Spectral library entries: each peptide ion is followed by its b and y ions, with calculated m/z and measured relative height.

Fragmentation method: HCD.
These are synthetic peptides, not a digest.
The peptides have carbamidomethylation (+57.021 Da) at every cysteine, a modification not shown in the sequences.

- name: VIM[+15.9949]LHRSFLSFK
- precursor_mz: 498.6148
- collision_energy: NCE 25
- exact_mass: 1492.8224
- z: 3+
m/e,Int. (%),assignment
147.113,5,y1
213.160,13,b2
294.181,2,y2
360.195,6,b3
381.213,2,y3
383.723,2,b6^2
427.239,1,b7^2
442.753,5,y7^2
494.297,1,y4
500.773,2,b8^2
511.283,11,y8^2
557.315,2,b9^2
567.825,19,y9^2
600.832,5,b10^2
610.338,8,b5
641.342,100,y10^2
697.884,34,y11^2
728.398,2,y6
$$$$

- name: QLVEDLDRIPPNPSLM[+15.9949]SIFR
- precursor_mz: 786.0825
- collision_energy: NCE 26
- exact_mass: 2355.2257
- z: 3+
m/e,Int. (%),assignment
175.119,4,y1
242.150,30,b2
341.218,11,b3
483.758,28,y8^2
485.254,4,b8^2
541.796,4,b9^2
589.305,4,y10^2
590.322,4,b10^2
637.832,100,y11^2
669.339,4,y5
695.870,2,b12^2
772.424,7,y13^2
782.423,6,y6
829.938,9,y14^2
869.455,7,y7
886.480,11,y15^2
943.993,20,y16^2
966.508,24,y8
969.500,4,b8
1008.515,33,y17^2
1058.049,44,y18^2
1082.584,24,b9
1114.591,6,y19^2
1177.603,11,y10
1274.656,6,y11
1390.733,2,b12
$$$$

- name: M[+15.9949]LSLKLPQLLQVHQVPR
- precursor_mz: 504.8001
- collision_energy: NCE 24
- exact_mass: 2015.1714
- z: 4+
m/e,Int. (%),assignment
261.127,13,b2
348.159,2,b3
432.246,2,y7^2
438.926,19,y11^3
464.270,2,b8^2
476.621,2,y12^3
499.299,4,y4
519.319,9,y13^3
545.330,15,y9^2
557.014,13,y14^3
586.025,100,y15^3
609.359,4,y10^2
623.719,15,y16^3
636.358,2,y5
657.886,19,y11^2
702.422,4,b6
714.428,4,y12^2
$$$$

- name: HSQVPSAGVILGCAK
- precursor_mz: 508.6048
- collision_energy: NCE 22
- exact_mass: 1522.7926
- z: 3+
m/e,Int. (%),assignment
147.113,1,y1
218.150,1,y2
274.647,1,y5^2
275.143,2,b5^2
318.659,3,b6^2
331.189,28,y6^2
354.177,4,b7^2
378.181,5,y3
380.723,3,y7^2
382.688,24,b8^2
409.234,3,y8^2
432.222,45,b9^2
435.202,100,y4
452.225,25,b4
488.764,32,b10^2
536.795,10,y11^2
545.306,9,b11^2
548.286,77,y5
549.278,20,b5
636.310,7,b6
653.832,1,b13^2
661.370,76,y6
689.351,3,b14^2
707.347,11,b7
760.439,6,y7
764.369,66,b8
817.460,18,y8
863.437,64,b9
975.529,1,y10
976.521,22,b10
$$$$

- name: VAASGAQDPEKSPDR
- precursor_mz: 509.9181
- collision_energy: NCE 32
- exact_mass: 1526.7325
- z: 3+
m/e,Int. (%),assignment
171.113,55,b2
175.119,28,y1
242.150,10,b3
387.199,11,y3
414.714,16,y7^2
472.228,7,y8^2
474.231,20,y4
536.257,12,y9^2
571.775,18,y10^2
600.286,47,y11^2
602.326,8,y5
643.802,72,y12^2
679.321,100,y13^2
714.839,54,y14^2
731.368,5,y6
828.421,62,y7
943.448,14,y8
1071.506,5,y9
$$$$

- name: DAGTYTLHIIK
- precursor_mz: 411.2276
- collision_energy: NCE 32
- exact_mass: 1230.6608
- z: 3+
m/e,Int. (%),assignment
147.113,71,y1
187.071,71,b2
187.144,7,y3^2
244.093,11,b3
255.674,11,y4^2
260.197,39,y2
312.216,4,y5^2
362.739,7,y6^2
373.281,32,y3
444.271,29,y7^2
494.795,7,y8^2
510.340,57,y4
523.306,4,y9^2
623.424,54,y5
724.472,100,y6
887.535,43,y7
$$$$

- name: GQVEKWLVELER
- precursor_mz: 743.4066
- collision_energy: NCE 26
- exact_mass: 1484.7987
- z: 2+
m/e,Int. (%),assignment
175.119,8,y1
186.087,40,b2
285.156,26,b3
304.162,6,y2
414.198,24,b4
417.246,12,y3
536.811,11,y8^2
542.293,6,b5
546.288,19,y4
601.332,14,y9^2
645.357,30,y5
650.867,33,y10^2
656.351,5,b11^2
714.896,3,y11^2
728.373,24,b6
758.441,41,y6
841.457,12,b7
940.525,8,b8
944.520,100,y7
1069.568,7,b9
1072.615,34,y8
1201.658,29,y9
1300.726,12,y10
1311.694,5,b11
$$$$

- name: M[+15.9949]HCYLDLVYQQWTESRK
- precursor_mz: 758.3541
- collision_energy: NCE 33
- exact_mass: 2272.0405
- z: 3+
m/e,Int. (%),assignment
147.113,40,y1
285.102,21,b2
303.214,7,y2
390.246,49,y3
418.657,11,b6^2
445.132,21,b3
519.289,35,y4
608.196,18,b4
613.302,23,y9^2
620.336,95,y5
806.416,86,y6
836.307,70,b6
934.474,100,y7
949.391,88,b7
994.980,9,y15^2
1048.459,63,b8
1062.533,58,y8
1225.596,46,y9
$$$$